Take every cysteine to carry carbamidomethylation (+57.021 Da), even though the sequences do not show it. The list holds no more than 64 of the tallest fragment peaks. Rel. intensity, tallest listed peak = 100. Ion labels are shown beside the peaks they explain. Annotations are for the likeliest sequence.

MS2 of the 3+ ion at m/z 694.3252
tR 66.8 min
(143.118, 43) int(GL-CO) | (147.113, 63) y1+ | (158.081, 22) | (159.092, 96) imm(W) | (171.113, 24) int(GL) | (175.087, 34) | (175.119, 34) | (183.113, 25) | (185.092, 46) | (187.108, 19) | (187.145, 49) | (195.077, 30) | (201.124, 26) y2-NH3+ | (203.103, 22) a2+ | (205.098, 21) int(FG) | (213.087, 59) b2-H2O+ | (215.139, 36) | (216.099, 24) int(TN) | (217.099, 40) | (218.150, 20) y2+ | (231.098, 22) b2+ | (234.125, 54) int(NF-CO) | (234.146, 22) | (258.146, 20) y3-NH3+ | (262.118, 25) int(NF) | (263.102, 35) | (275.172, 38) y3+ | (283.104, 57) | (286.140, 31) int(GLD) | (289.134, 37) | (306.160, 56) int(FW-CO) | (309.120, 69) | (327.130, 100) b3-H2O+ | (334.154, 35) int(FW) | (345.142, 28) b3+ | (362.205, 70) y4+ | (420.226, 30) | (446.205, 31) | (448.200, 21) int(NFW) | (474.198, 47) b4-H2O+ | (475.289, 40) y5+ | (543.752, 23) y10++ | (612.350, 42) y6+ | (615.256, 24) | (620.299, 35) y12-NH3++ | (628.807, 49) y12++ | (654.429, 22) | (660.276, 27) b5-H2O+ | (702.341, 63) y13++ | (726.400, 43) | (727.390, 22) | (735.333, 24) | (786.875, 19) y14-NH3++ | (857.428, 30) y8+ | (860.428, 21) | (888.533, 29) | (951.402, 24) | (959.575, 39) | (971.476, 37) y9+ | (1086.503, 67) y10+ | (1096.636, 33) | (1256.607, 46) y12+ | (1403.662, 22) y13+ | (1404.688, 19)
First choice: ETNFWFGLDNMNHLSGAK
How sure: very strong
Competing matches: none
Chemical formula: C93H133N25O28S; Precursor mass error: +3.1 ppm; Share of listed intensity explained: 61%; Backbone bonds with an ion: 13 of 17; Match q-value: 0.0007; Residues the ladder does not order: E1-T2, F4-W5, G7-L8, M11-N12

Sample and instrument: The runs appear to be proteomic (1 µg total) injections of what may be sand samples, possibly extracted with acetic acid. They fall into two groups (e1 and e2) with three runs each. The peptides come from proteins digested with trypsin. Acquired with HCD fragmentation.